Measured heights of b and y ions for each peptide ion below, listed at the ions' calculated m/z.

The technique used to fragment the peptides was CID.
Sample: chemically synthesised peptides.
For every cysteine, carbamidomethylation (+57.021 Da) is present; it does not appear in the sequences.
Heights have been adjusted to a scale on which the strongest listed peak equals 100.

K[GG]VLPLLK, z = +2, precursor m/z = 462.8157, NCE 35
moz:147.113; i:8; id:y1
moz:260.197; i:14; id:y2
moz:342.214; i:34; id:b2
moz:373.281; i:5; id:y3
moz:455.298; i:51; id:b3
moz:470.334; i:64; id:y4
moz:552.350; i:2; id:b4
moz:583.418; i:100; id:y5
moz:665.434; i:18; id:b5
moz:682.486; i:10; id:y6
moz:778.519; i:39; id:b6

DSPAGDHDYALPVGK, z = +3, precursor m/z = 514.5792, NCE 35
moz:203.066; i:6; id:b2
moz:400.255; i:17; id:y4
moz:479.680; i:4; id:b9++
moz:557.780; i:6; id:y10++
moz:584.377; i:9; id:y6
moz:586.291; i:36; id:y11++
moz:621.809; i:23; id:y12++
moz:670.336; i:100; id:y13++

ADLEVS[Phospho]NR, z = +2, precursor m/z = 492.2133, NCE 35
moz:175.119; i:7; id:y1
moz:187.071; i:16; id:b2
moz:289.162; i:15; id:y2
moz:300.155; i:22; id:b3
moz:342.639; i:5; id:y5++
moz:399.181; i:95; id:y6++
moz:429.198; i:49; id:b4
moz:456.160; i:100; id:y3
moz:528.266; i:50; id:b5
moz:555.229; i:77; id:y4
moz:684.271; i:17; id:y5
moz:695.265; i:2; id:b6
moz:797.355; i:26; id:y6
moz:809.308; i:9; id:b7

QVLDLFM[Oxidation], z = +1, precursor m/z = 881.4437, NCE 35
moz:313.122; i:56; id:y2
moz:341.218; i:5; id:b3
moz:426.206; i:18; id:y3
moz:456.245; i:30; id:b4
moz:541.233; i:50; id:y4
moz:569.329; i:60; id:b5
moz:654.317; i:61; id:y5
moz:716.398; i:100; id:b6
moz:753.385; i:5; id:y6

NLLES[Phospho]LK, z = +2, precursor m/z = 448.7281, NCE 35
moz:147.113; i:1; id:y1
moz:228.134; i:32; id:b2
moz:260.197; i:1; id:y2
moz:335.165; i:1; id:y5++
moz:341.218; i:17; id:b3
moz:391.707; i:9; id:y6++
moz:427.195; i:6; id:y3
moz:470.261; i:2; id:b4
moz:556.238; i:21; id:y4
moz:669.322; i:100; id:y5
moz:750.343; i:1; id:b6
moz:782.406; i:1; id:y6

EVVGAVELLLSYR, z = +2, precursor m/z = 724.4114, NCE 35
moz:229.118; i:5; id:b2
moz:328.187; i:3; id:b3
moz:338.182; i:27; id:y2
moz:385.208; i:1; id:b4
moz:425.214; i:100; id:y3
moz:456.245; i:13; id:b5
moz:538.298; i:76; id:y4
moz:555.314; i:13; id:b6
moz:560.822; i:1; id:y10++
moz:610.356; i:32; id:y11++
moz:651.382; i:32; id:y5
moz:659.890; i:1; id:y12++
moz:684.356; i:10; id:b7
moz:764.466; i:22; id:y6
moz:797.440; i:17; id:b8
moz:893.509; i:63; id:y7
moz:910.524; i:43; id:b9
moz:992.578; i:39; id:y8
moz:1023.608; i:50; id:b10
moz:1063.615; i:8; id:y9
moz:1110.641; i:18; id:b11
moz:1120.636; i:28; id:y10
moz:1219.704; i:11; id:y11
moz:1273.704; i:2; id:b12

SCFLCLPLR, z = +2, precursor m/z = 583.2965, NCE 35
moz:175.119; i:3; id:y1
moz:248.070; i:30; id:b2
moz:288.203; i:3; id:y2
moz:385.256; i:85; id:y3
moz:386.231; i:7; id:y6++
moz:395.138; i:39; id:b3
moz:459.765; i:7; id:y7++
moz:498.340; i:58; id:y4
moz:508.222; i:52; id:b4
moz:539.780; i:8; id:y8++
moz:658.370; i:99; id:y5
moz:668.253; i:22; id:b5
moz:771.455; i:68; id:y6
moz:781.337; i:41; id:b6
moz:878.390; i:3; id:b7
moz:918.523; i:100; id:y7
moz:991.474; i:5; id:b8

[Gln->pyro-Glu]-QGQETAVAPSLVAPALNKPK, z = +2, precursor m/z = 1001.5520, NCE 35
moz:297.119; i:4; id:b3
moz:372.261; i:2; id:y3
moz:426.162; i:5; id:b4
moz:486.303; i:2; id:y4
moz:525.837; i:2; id:y10++
moz:527.210; i:7; id:b5
moz:569.353; i:2; id:y11++
moz:598.247; i:22; id:b6
moz:599.388; i:6; id:y5
moz:617.880; i:4; id:y12++
moz:653.398; i:5; id:y13++
moz:670.425; i:2; id:y6
moz:697.315; i:21; id:b7
moz:738.451; i:6; id:y15++
moz:767.477; i:21; id:y7
moz:768.352; i:28; id:b8
moz:788.975; i:4; id:y16++
moz:838.515; i:25; id:y8
moz:853.496; i:2; id:y17++
moz:865.405; i:3; id:b9
moz:879.973; i:4; id:b18++
moz:917.525; i:6; id:y18++
moz:928.499; i:16; id:b19++
moz:937.583; i:49; id:y9
moz:946.036; i:8; id:y19++
moz:952.437; i:4; id:b10
moz:1050.667; i:5; id:y10
moz:1065.521; i:2; id:b11
moz:1137.699; i:5; id:y11
moz:1164.589; i:2; id:b12
moz:1234.752; i:100; id:y12
moz:1235.627; i:48; id:b13
moz:1305.789; i:57; id:y13
moz:1332.679; i:2; id:b14
moz:1403.717; i:2; id:b15
moz:1404.857; i:13; id:y14
moz:1475.894; i:3; id:y15

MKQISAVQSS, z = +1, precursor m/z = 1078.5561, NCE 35
moz:388.201; i:2; id:b3
moz:501.285; i:10; id:b4
moz:578.278; i:2; id:y6
moz:588.317; i:8; id:b5
moz:659.354; i:24; id:b6
moz:691.362; i:5; id:y7
moz:758.423; i:100; id:b7
moz:819.421; i:7; id:y8
moz:886.482; i:71; id:b8
moz:947.516; i:2; id:y9
moz:973.514; i:67; id:b9

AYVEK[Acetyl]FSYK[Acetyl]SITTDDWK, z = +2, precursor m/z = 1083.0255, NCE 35
moz:333.192; i:6; id:y2
moz:334.176; i:7; id:b3
moz:448.219; i:15; id:y3
moz:483.232; i:1; id:y8++
moz:515.748; i:13; id:b8++
moz:563.246; i:13; id:y4
moz:568.285; i:14; id:y9++
moz:633.324; i:15; id:b5
moz:664.294; i:26; id:y5
moz:693.333; i:1; id:y11++
moz:700.858; i:13; id:b11++
moz:751.382; i:4; id:b12++
moz:765.341; i:100; id:y6
moz:766.867; i:7; id:y12++
moz:780.393; i:26; id:b6
moz:851.920; i:5; id:y13++
moz:867.425; i:21; id:b7
moz:878.425; i:21; id:y7
moz:916.441; i:11; id:y14++
moz:916.933; i:3; id:b15++
moz:965.457; i:100; id:y8
moz:965.975; i:68; id:y15++
moz:1009.973; i:8; id:b16++
moz:1030.488; i:20; id:b8
moz:1047.507; i:13; id:y16++
moz:1135.563; i:49; id:y9
moz:1200.594; i:50; id:b9
moz:1287.626; i:14; id:b10
moz:1298.626; i:25; id:y10
moz:1385.658; i:51; id:y11
moz:1400.710; i:11; id:b11
moz:1501.757; i:10; id:b12
moz:1532.727; i:30; id:y12
moz:1602.805; i:2; id:b13
moz:1702.832; i:8; id:y13
moz:1717.832; i:6; id:b14
moz:1831.875; i:3; id:y14
moz:1832.859; i:11; id:b15

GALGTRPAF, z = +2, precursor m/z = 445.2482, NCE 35
moz:129.066; i:1; id:b2
moz:166.086; i:8; id:y1
moz:242.150; i:34; id:b3
moz:299.171; i:15; id:b4
moz:324.677; i:4; id:y6++
moz:327.190; i:2; id:b7++
moz:334.176; i:37; id:y3
moz:362.709; i:7; id:b8++
moz:381.219; i:100; id:y7++
moz:400.219; i:13; id:b5
moz:416.737; i:13; id:y8++
moz:490.277; i:20; id:y4
moz:556.320; i:45; id:b6
moz:591.325; i:29; id:y5
moz:648.346; i:92; id:y6
moz:724.410; i:15; id:b8
moz:761.430; i:8; id:y7

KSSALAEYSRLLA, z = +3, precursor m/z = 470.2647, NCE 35
moz:203.139; i:3; id:y2
moz:279.666; i:2; id:b6++
moz:316.223; i:1; id:y3
moz:344.187; i:6; id:b7++
moz:361.713; i:8; id:y6++
moz:425.719; i:9; id:b8++
moz:426.235; i:7; id:y7++
moz:461.753; i:5; id:y8++
moz:487.287; i:4; id:b5
moz:547.285; i:7; id:b10++
moz:558.325; i:5; id:b6
moz:559.356; i:11; id:y5
moz:603.828; i:57; id:b11++
moz:660.370; i:100; id:b12++
moz:687.367; i:7; id:b7
moz:722.420; i:8; id:y6
moz:850.430; i:1; id:b8
moz:851.462; i:1; id:y7

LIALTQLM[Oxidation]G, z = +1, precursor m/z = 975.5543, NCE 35
moz:298.213; i:3; id:b3
moz:336.159; i:8; id:y3
moz:411.297; i:7; id:b4
moz:464.217; i:12; id:y4
moz:512.344; i:6; id:b5
moz:565.265; i:37; id:y5
moz:640.403; i:64; id:b6
moz:678.349; i:28; id:y6
moz:749.386; i:49; id:y7
moz:753.487; i:97; id:b7
moz:862.470; i:3; id:y8
moz:900.522; i:100; id:b8

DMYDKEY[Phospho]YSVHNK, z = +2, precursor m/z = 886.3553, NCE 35
moz:261.156; i:7; id:y2
moz:398.215; i:19; id:y3
moz:410.138; i:3; id:b3
moz:497.283; i:6; id:y4
moz:525.165; i:5; id:b4
moz:560.229; i:2; id:y8++
moz:584.315; i:17; id:y5
moz:624.276; i:34; id:y9++
moz:653.260; i:3; id:b5
moz:681.790; i:21; id:y10++
moz:687.752; i:1; id:b10++
moz:747.378; i:22; id:y6
moz:756.281; i:21; id:b11++
moz:763.322; i:28; id:y11++
moz:782.303; i:11; id:b6
moz:813.303; i:41; id:b12++
moz:828.842; i:100; id:y12++
moz:990.408; i:21; id:y7
moz:1025.332; i:11; id:b7
moz:1119.451; i:18; id:y8
moz:1188.396; i:10; id:b8
moz:1247.546; i:10; id:y9
moz:1275.427; i:4; id:b9
moz:1362.573; i:5; id:y10
moz:1374.496; i:20; id:b10
moz:1511.555; i:16; id:b11
moz:1525.636; i:2; id:y11
moz:1625.598; i:1; id:b12